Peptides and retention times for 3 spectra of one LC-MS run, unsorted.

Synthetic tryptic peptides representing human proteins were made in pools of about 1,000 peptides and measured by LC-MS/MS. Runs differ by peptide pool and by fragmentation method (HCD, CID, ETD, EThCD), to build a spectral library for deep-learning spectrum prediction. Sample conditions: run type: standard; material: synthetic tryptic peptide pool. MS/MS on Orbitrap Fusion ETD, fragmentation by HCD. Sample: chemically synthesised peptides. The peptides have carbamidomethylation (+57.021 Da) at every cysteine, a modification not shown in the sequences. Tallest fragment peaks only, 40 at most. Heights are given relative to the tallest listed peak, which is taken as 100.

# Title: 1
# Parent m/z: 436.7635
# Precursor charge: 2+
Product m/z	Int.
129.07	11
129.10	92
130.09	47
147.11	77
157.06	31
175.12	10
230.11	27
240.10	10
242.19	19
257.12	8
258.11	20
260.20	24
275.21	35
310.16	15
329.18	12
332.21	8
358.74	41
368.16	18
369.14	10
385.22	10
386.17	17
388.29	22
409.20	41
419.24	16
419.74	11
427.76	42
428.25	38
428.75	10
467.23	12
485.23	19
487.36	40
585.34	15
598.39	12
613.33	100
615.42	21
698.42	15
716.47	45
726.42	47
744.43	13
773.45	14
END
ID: (+42.01)-NTQVLKK
Reliability: fairly confident, 85%
Alternatives: other (doubtful, 15%)
Matched peaks:
129.10	y1-H2O
147.11	y1
726.42	b6
130.09	y1-NH3
716.47	y6
427.76	precursor-H2O^2
358.74	y6^2
487.36	y4
428.25	precursor-NH3^2
275.21	y2
157.06	b1
230.11	a2
388.29	y3
615.42	y5
258.11	b2
485.23	b4
242.19	int LK
368.16	b3-H2O
386.17	b3
698.42	a6
329.18	int TQV
598.39	y5-NH3
467.23	b4-H2O
129.07	a1
240.10	b2-H2O
369.14	b3-NH3
Retention time: 18.2 min

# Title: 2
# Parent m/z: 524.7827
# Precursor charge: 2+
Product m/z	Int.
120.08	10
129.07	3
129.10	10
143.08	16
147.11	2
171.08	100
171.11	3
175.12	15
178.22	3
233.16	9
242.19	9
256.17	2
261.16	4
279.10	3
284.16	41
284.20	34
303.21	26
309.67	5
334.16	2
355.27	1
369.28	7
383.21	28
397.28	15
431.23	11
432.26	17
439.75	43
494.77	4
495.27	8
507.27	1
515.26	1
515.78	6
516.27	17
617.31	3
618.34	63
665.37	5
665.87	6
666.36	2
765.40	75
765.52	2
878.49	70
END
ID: (+42.01)-QLFWEKR
Reliability: fairly confident, 90%
Matched peaks:
171.08	b1
765.40	y5
878.49	y6
618.34	y4
439.75	y6^2
284.16	b2
383.21	y5^2
303.21	y2
516.27	precursor-NH3^2
432.26	y3
143.08	a1
175.12	y1
431.23	b3
120.08	immonium F
233.16	int LF-CO
515.78	precursor-H2O^2
309.67	y4^2
261.16	int LF
617.31	b4
334.16	int FW
256.17	a2
Retention time: 40.9 min

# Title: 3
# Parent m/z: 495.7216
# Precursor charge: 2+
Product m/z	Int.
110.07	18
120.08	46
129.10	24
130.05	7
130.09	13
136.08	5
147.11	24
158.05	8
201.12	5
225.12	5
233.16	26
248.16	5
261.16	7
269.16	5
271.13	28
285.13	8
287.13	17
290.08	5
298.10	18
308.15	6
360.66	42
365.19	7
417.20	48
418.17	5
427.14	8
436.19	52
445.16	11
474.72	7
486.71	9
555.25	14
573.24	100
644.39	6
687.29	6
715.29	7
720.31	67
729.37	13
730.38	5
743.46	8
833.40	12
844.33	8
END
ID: (+42.01)-DLFHCEK
Reliability: fairly confident, 85%
Alternatives: other (doubtful, 15%)
Matched peaks:
573.24	y4
720.31	y5
436.19	y3
417.20	y6^2
120.08	immonium F
360.66	y5^2
271.13	b2
233.16	int LF-CO
129.10	y1-H2O
147.11	y1
110.07	immonium H
298.10	int HC
287.13	y4^2
130.09	y1-NH3
833.40	y6
427.14	int HCE
158.05	b1
285.13	int FH
844.33	b6
130.05	a1
261.16	int LF
715.29	b5
687.29	a5
418.17	y3-H2O
290.08	int CE
Retention time: 31.6 min